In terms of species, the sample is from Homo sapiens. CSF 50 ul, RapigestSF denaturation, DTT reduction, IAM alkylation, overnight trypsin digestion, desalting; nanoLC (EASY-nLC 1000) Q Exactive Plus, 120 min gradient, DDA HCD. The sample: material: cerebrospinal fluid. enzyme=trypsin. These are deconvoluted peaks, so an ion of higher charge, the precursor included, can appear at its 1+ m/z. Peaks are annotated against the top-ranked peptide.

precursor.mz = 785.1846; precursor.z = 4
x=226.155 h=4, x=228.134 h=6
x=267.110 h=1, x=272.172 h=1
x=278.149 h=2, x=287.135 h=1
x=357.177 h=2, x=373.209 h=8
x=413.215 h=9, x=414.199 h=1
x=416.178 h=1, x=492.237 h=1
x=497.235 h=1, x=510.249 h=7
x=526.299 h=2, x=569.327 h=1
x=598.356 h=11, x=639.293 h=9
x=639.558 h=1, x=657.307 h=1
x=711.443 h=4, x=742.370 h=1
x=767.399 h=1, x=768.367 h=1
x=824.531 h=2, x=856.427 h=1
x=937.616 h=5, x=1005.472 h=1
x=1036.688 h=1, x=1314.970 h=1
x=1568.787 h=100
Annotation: 373.209: y_3 +PEK, 598.356: y_5 +PK, 711.443: y_6 +L, 824.531: y_7 +I, 937.616: y_8 +L, 1036.688: y_9 +V, 228.134: b_2 +[+57.0215]-VA, 357.177: b_3 +E, 414.199: b_4 +G, 742.370: b_7 +TQV, 497.235: b_5-H2O, 287.135: GTQ internal, 416.178: EGTQ internal
Candidate peptides: {"[+57.0215]-VAEGTQVLELPFKGDDITMVLILPKPEK": "long shot"}
Precursor neutral mass: 3136.709 Da